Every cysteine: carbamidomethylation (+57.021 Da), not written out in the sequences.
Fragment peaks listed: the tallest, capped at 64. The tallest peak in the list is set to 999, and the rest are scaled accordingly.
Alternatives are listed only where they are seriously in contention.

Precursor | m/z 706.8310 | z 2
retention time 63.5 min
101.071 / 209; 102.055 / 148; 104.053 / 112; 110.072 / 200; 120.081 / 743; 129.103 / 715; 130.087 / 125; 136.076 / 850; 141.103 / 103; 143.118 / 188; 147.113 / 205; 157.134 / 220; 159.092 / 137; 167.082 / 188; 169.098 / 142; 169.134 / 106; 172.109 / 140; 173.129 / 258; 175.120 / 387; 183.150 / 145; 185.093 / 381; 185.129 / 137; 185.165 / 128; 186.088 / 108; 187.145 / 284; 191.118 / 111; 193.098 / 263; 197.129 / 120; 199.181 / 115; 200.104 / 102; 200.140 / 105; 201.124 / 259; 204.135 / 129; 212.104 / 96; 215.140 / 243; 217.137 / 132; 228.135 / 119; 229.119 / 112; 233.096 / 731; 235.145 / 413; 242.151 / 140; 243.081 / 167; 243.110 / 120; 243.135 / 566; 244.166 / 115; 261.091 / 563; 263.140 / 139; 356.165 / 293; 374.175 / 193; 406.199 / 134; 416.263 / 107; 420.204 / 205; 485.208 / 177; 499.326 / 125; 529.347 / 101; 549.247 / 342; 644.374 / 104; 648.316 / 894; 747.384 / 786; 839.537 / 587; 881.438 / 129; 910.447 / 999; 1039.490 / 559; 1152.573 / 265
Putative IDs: {"EMLEYVVENMR": "99%"}
Monoisotopic mass: 1411.6476 Da | Precursor mass error: -0.1 ppm | Intensity explained: 55% | Bonds covered: 8 of 10 | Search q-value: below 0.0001 | Neutral mass: 1411.647 Da | Residues whose order the peaks leave open: E1-M2, N9-M10
Explained peaks: 102.055 -> a1, 104.053 -> imm(M), 136.076 -> imm(Y), 175.120 -> y1, 201.124 -> int VE-CO, 215.140 -> int LE-CO, 229.119 -> int VE, 233.096 -> a2, 235.145 -> int YV-CO, 243.081 -> b2-H2O, 243.135 -> int LE, 261.091 -> b2, 263.140 -> int YV, 356.165 -> b3-H2O, 374.175 -> b3, 406.199 -> int LEY, 420.204 -> y3, 485.208 -> b4-H2O, 549.247 -> y4, 648.316 -> y5, 747.384 -> y6, 910.447 -> y7, 1039.490 -> y8, 1152.573 -> y9

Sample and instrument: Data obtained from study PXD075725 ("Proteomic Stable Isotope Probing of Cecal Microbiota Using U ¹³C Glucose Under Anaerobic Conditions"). Experimental condition: organism: mouse cecal microbiota; treatment: 100% U-13C glucose labelling; medium: deoxygenated M9 medium with 0.3 g/L sodium thioglycolate; setting: anaerobic incubation. Enzymatic digestion was performed using trypsin. How were the spectra acquired? On Orbitrap Fusion Lumos, using HCD.